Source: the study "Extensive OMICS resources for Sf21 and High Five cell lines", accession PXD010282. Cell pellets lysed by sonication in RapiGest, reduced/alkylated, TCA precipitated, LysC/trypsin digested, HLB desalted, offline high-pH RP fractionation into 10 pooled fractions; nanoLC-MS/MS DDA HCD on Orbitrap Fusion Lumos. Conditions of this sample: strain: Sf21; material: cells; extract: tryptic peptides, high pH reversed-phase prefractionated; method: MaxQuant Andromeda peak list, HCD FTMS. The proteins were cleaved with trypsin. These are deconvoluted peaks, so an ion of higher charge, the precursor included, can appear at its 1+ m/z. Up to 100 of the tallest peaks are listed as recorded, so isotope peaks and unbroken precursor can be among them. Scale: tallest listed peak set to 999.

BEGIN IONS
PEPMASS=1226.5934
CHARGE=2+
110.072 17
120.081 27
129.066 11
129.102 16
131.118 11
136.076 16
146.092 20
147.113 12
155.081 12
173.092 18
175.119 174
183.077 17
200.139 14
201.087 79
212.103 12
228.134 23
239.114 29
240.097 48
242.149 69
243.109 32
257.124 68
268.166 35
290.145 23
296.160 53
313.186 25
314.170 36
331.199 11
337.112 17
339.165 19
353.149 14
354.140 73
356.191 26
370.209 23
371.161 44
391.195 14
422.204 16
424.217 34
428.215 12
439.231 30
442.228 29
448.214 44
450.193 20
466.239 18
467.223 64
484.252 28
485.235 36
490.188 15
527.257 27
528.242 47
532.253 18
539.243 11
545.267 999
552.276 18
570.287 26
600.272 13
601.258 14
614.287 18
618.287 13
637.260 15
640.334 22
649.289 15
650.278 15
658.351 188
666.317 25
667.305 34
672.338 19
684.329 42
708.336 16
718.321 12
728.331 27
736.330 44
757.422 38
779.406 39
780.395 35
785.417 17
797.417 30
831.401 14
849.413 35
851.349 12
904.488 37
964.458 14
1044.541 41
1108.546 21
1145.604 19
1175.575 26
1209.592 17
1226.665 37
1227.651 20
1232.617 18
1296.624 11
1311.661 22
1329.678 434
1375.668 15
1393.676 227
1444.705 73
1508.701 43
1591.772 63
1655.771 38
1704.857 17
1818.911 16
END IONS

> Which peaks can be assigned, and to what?
175.119 = y1, 290.145 = y2, 391.195 = y3, 448.214 = y4, 545.267 = y5, 658.351 = y6, 757.422 = y7, 904.488 = y8, 1108.546 = y10, 1209.592 = y11, 1296.624 = y12, 1393.676 = y13, 1508.701 = y14, 1655.771 = y15, 201.087 = b2, 314.170 = b3, 442.228 = b4, 570.287 = b5, 684.329 = b6, 797.417 = b7, 527.257 = y5-H2O, 528.242 = y5-NH3, 640.334 = y6-H2O, 1044.541 = y10-CH4SO, 1329.678 = y13-CH4SO, 1375.668 = y13-H2O, 1444.705 = y14-CH4SO, 1591.772 = y15-CH4SO, 1704.857 = y16-CH4SO, 1818.911 = y17-CH4SO, 183.077 = b2-H2O, 296.160 = b3-H2O, 424.217 = b4-H2O, 552.276 = b5-H2O, 666.317 = b6-H2O, 667.305 = b6-NH3, 779.406 = b7-H2O, 780.395 = b7-NH3, 173.092 = a2, 155.081 = internal PG, 200.139 = internal NL-CO, 228.134 = internal NL, 242.149 = internal IQ, 243.109 = internal QN, 257.124 = internal QQ, 268.166 = internal IPG, 313.186 = internal AIQ, 356.191 = internal QNL, 370.209 = internal IQQ, 484.252 = internal IQQN, 637.260 = internal PSTGM(+15.99)F, 120.081 = immonium F

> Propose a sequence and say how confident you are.
EAIQQNLFDPSTGM(+15.99)FVIPGTDR (confidence 99%)

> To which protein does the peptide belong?
Uncharacterized protein LOC118277469 isoform X1 (LOC118277469, A0A9R0EX24, Spodoptera frugiperda), residues 2192 to 2213; number of other genes with the same peptide: 1.

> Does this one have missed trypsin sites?
No missed sites.

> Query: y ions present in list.
y1, y2, y3, y4, y5, y6, y7, y8, y10, y11, y12, y13, y14 and y15.

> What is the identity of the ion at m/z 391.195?
mz=391.195; ion=y3; description=the last 3 residues (TDR), charge 1+